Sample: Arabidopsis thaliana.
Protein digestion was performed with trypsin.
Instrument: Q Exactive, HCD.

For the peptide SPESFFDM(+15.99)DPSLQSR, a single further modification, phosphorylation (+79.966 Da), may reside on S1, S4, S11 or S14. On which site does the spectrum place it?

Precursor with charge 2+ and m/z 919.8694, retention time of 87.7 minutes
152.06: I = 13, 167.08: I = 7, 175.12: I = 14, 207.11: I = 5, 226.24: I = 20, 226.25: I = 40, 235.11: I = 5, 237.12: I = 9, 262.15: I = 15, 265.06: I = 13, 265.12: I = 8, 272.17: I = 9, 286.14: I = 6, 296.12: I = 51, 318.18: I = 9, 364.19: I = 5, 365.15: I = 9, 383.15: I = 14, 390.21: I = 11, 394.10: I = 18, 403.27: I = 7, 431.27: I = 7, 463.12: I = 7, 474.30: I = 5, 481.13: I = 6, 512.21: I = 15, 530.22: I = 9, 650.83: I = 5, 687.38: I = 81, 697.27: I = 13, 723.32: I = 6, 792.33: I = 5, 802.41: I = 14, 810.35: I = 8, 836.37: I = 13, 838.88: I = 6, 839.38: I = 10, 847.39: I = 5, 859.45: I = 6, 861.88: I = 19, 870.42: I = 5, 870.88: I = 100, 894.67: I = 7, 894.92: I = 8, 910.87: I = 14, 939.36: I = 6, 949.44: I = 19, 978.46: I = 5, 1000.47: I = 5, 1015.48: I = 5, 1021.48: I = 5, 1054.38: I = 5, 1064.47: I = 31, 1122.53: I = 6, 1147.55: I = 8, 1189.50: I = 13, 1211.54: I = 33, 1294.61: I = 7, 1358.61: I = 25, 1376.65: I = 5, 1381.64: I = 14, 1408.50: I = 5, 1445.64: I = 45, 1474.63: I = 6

The position is S1, as in S(+79.97)PESFFDM(+15.99)DPSLQSR. Evidence: b(3) at 394.10, y(14)++ at 836.37 and y(12) at 1445.64. Fits S1. Does not fit S4. On the basis of y(6) at 687.38, y(10) at 1211.54 and y(12) at 1445.64, the site that fits is S1, not S11. ion(s): y(6) at 687.38, y(10) at 1211.54 and y(12) at 1445.64 | fits: S1 | does not fit: S14.

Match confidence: 99%
Matched peaks: y(1) at 175.12, y(2) at 262.15, y(3) at 390.21, y(6) at 687.38, y(7) at 802.41, y(8) at 949.44, y(9) at 1064.47, y(10) at 1211.54, y(11) at 1358.61, y(12) at 1445.64, y(12)++ at 723.32, y(14)++ at 836.37, b(2) at 265.06, b(3) at 394.10, b(4) at 481.13, y(9)-CH4SO at 1000.47, y(10)-CH4SO at 1147.55, y(11)-CH4SO at 1294.61, y(12)-CH4SO at 1381.64, b(2)-H3PO4 at 167.08, b(3)-H3PO4 at 296.12, b(4)-H3PO4 at 383.15, b(4)-H2O at 463.12, b(5)-H3PO4 at 530.22, b(7)-H3PO4 at 792.33, b(8)-H3PO4 at 939.36, b(9)-H3PO4 at 1054.38, prec-H3PO4++ at 870.88, prec-H2O++ at 910.87, internal SF-CO at 207.11, internal SF at 235.11